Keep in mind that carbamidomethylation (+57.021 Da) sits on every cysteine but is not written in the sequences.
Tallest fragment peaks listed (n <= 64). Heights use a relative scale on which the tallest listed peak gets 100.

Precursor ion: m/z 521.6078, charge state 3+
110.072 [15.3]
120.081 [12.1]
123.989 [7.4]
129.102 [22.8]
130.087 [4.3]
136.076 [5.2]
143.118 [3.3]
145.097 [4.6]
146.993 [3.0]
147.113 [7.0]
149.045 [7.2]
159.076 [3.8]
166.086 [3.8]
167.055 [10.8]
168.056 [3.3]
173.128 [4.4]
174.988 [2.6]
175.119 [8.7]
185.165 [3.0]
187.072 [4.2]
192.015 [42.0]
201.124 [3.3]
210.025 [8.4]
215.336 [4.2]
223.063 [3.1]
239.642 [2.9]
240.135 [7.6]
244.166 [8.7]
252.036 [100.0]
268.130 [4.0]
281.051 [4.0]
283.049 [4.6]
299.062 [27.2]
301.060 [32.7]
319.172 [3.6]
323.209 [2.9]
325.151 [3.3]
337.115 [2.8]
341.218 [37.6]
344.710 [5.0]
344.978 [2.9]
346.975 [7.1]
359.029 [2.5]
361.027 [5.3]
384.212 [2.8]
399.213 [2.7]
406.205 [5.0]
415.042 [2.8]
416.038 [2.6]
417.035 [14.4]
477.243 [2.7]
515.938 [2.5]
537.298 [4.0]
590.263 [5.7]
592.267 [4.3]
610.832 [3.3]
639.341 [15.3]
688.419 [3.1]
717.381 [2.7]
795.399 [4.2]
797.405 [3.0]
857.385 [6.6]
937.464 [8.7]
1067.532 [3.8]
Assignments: 110.072 (imm H) | 120.081 (imm F) | 129.102 (y1-H2O) | 130.087 (y1-NH3) | 147.113 (y1) | 159.076 (a2) | 187.072 (b2) | 239.642 (y4++) | 244.166 (y2) | 268.130 (b3-H2O) | 323.209 (y3-H2O) | 325.151 (b4-H2O) | 341.218 (y3) | 344.710 (y6++) | 515.938 (parent-NH3+++) | 537.298 (y9++) | 610.832 (y10++) | 639.341 (y11++) | 688.419 (y6) | 717.381 (y13++) | 857.385 (b8-H2O) | 1067.532 (b10-H2O)
Proposed peptide: EGVGFNRDPIHPPK (prob. 99%)
Monoisotopic mass: 1561.8001 Da
Bonds covered: 10 of 13
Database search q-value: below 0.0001
Protein match: Cytochrome c oxidase subunit Vb (COX5b, D8LFS3)
Location: 64-77
Protein's organism: Ectocarpus siliculosus
Observed mass: 1561.802 Da
Residues whose order the peaks leave open: N6-D8, P9-I10

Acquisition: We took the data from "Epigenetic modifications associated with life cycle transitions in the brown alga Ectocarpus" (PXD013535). The biological source of the sample is Ectocarpus siliculosus. Conditions of this sample: strain: Ec32; material: histones from isolated nuclei; extract: acid-extracted histones, SDS-PAGE gel band, protease digest. Proteins were digested with trypsin. Which instrument and fragmentation? Q Exactive HF-X and HCD.